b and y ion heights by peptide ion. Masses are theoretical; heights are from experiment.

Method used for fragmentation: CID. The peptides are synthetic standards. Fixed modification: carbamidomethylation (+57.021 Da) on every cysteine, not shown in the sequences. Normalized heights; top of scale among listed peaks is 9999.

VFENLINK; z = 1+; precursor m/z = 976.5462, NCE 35
- 374.240 (2600) = y3
- 376.187 (700) = b3
- 487.324 (2300) = y4
- 490.230 (1600) = b4
- 601.367 (5600) = y5
- 603.314 (9999) = b5
- 716.398 (5800) = b6
- 730.409 (3000) = y6
- 830.441 (1999) = b7
- 877.478 (1000) = y7

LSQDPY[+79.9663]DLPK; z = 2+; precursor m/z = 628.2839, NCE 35
- 201.123 (200) = b2
- 244.166 (1899) = y2
- 329.182 (400) = b3
- 357.250 (800) = y3
- 358.157 (100) = y5++
- 406.683 (2700) = y6++
- 444.209 (3899) = b4
- 464.197 (100) = y7++
- 472.277 (300) = y4
- 528.226 (4699) = y8++
- 541.262 (200) = b5
- 571.742 (2700) = y9++
- 715.306 (200) = y5
- 812.359 (9999) = y6
- 899.318 (900) = b7
- 927.386 (5898) = y7
- 1012.402 (1700) = b8
- 1055.444 (200) = y8
- 1109.455 (300) = b9
- 1142.477 (200) = y9

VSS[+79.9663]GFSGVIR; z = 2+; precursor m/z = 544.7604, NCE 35
- 175.119 (900) = y1
- 187.108 (1400) = b2
- 288.203 (2700) = y2
- 339.700 (300) = y6++
- 354.106 (800) = b3
- 387.271 (1000) = y3
- 411.128 (200) = b4
- 444.293 (3899) = y4
- 451.710 (600) = y8++
- 495.226 (8900) = y9++
- 531.325 (9999) = y5
- 558.196 (400) = b5
- 645.228 (400) = b6
- 678.393 (1600) = y6
- 702.249 (100) = b7
- 735.415 (2800) = y7
- 801.318 (300) = b8
- 902.413 (3401) = y8
- 914.402 (500) = b9
- 989.445 (1100) = y9

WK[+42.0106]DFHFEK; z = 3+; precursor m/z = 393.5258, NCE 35
- 147.113 (500) = y1
- 280.645 (200) = y4++
- 354.179 (9999) = y5++
- 357.192 (400) = b2
- 378.677 (1000) = b5++
- 411.693 (800) = y6++
- 423.224 (1400) = y3
- 452.211 (100) = b6++
- 472.219 (3899) = b3
- 496.745 (5297) = y7++
- 516.732 (1300) = b7++
- 560.283 (200) = y4

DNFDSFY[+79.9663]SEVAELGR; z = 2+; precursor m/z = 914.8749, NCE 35
- 345.224 (4399) = y3
- 377.146 (1200) = b3
- 430.727 (500) = y8++
- 474.267 (4499) = y4
- 492.173 (800) = b4
- 545.304 (9999) = y5
- 579.205 (1400) = b5
- 625.776 (1600) = y10++
- 644.373 (2900) = y6
- 669.292 (1000) = y11++
- 726.273 (2900) = b6
- 726.806 (500) = y12++
- 773.415 (2099) = y7
- 800.340 (4799) = y13++
- 857.361 (1600) = y14++
- 860.447 (8500) = y8
- 969.303 (1500) = b7
- 1056.335 (1000) = b8
- 1103.477 (7797) = y9
- 1185.377 (1800) = b9
- 1250.545 (3200) = y10
- 1284.446 (5898) = b10
- 1337.577 (6000) = y11
- 1355.483 (3798) = b11
- 1452.604 (3000) = y12
- 1484.525 (3401) = b12
- 1597.609 (2600) = b13
- 1599.673 (200) = y13
- 1654.631 (900) = b14

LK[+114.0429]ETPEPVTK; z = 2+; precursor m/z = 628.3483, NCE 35
- 248.160 (700) = y2
- 356.229 (2400) = b2
- 444.282 (3798) = y4
- 455.237 (100) = b7++
- 485.272 (2600) = b3
- 555.295 (200) = b9++
- 571.806 (3701) = y9++
- 573.324 (200) = y5
- 586.320 (1999) = b4
- 670.377 (4499) = y6
- 771.425 (3999) = y7
- 812.415 (2099) = b6
- 900.467 (9999) = y8
- 1008.536 (1100) = b8
- 1109.584 (800) = b9

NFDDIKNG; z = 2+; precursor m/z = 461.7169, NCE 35
- 190.082 (500) = y2
- 262.119 (3601) = b2
- 318.177 (1600) = y3
- 367.179 (100) = b6++
- 377.146 (500) = b3
- 404.695 (1400) = y7++
- 424.201 (500) = b7++
- 431.261 (1300) = y4
- 492.173 (600) = b4
- 546.288 (1600) = y5
- 605.257 (1200) = b5
- 661.315 (9999) = y6
- 733.352 (600) = b6
- 808.384 (200) = y7

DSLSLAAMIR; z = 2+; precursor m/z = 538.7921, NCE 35
- 175.119 (800) = y1
- 203.066 (300) = b2
- 288.203 (2300) = y2
- 316.150 (700) = b3
- 403.182 (1899) = b4
- 419.243 (3100) = y3
- 437.763 (1700) = y8++
- 481.279 (400) = y9++
- 490.281 (5800) = y4
- 516.266 (2900) = b5
- 561.318 (9999) = y5
- 587.304 (3000) = b6
- 658.341 (1999) = b7
- 674.402 (3401) = y6
- 761.434 (5800) = y7
- 789.381 (1500) = b8
- 874.518 (900) = y8
- 902.465 (1600) = b9

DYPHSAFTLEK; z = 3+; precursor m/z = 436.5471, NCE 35
- 279.098 (1000) = b2
- 490.287 (100) = y4
- 515.272 (9999) = y9++
- 637.356 (100) = y5

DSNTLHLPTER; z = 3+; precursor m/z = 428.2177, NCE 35
- 175.119 (1892) = y1
- 203.066 (2433) = b2
- 251.635 (1621) = y4++
- 308.177 (540) = y5++
- 334.654 (540) = b6++
- 376.706 (2433) = y6++
- 391.196 (1081) = b7++
- 405.209 (2702) = y3
- 418.157 (2162) = b4
- 433.248 (810) = y7++
- 483.772 (4323) = y8++
- 502.262 (3513) = y4
- 540.793 (9999) = y9++
- 584.309 (1081) = y10++
- 615.346 (1081) = y5
- 668.300 (540) = b6

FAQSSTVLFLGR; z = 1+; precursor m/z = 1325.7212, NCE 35
- 434.203 (2199) = b4
- 492.293 (4699) = y4
- 521.235 (1100) = b5
- 605.377 (8300) = y5
- 622.283 (1100) = b6
- 704.445 (9599) = y6
- 721.352 (2099) = b7
- 805.493 (9198) = y7
- 834.436 (4099) = b8
- 892.525 (9999) = y8
- 979.557 (8998) = y9
- 981.504 (4799) = b9
- 1094.588 (3300) = b10
- 1107.616 (5000) = y10
- 1151.609 (1800) = b11
- 1178.653 (3501) = y11

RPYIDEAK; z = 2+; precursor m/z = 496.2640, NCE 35
- 147.113 (500) = y1
- 218.150 (4099) = y2
- 254.161 (800) = b2
- 347.193 (1800) = y3
- 387.693 (100) = b6++
- 417.224 (200) = b3
- 418.213 (100) = y7++
- 423.211 (100) = b7++
- 462.219 (300) = y4
- 530.309 (500) = b4
- 645.336 (6498) = b5
- 738.367 (600) = y6
- 774.378 (9999) = b6
- 835.420 (1000) = y7
- 845.415 (3601) = b7